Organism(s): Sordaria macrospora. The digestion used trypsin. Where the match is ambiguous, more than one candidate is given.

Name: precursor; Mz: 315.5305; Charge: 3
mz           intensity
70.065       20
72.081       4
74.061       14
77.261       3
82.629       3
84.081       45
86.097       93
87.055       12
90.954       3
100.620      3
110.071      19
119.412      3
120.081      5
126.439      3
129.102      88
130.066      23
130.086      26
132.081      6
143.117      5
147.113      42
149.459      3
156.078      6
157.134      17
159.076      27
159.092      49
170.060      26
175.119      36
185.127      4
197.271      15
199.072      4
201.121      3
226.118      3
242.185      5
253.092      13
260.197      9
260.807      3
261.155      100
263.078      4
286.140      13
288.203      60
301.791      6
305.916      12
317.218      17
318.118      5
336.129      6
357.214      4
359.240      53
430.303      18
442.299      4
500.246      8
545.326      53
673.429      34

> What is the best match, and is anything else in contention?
{"SALKDIGIK": "firm"}

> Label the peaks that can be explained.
{"74.061": "y1^2+", "84.081": "immonium K-17", "86.097": "immonium L/I", "129.102": "y1-18", "130.086": "y1-17", "147.113": "y1", "159.076": "b2", "242.185": "y2-18", "260.197": "y2", "286.140": "internal DIG", "317.218": "y3", "357.214": "internal LKD", "430.303": "y4", "545.326": "y5", "673.429": "y6"}

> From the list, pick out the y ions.
y1, y2, y3, y4, y5 and y6.

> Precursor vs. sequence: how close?
Calculation gives m/z 315.5307, hence an error of -0.6 ppm.

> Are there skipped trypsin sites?
1 skipped, after K4.

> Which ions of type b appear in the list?
b2.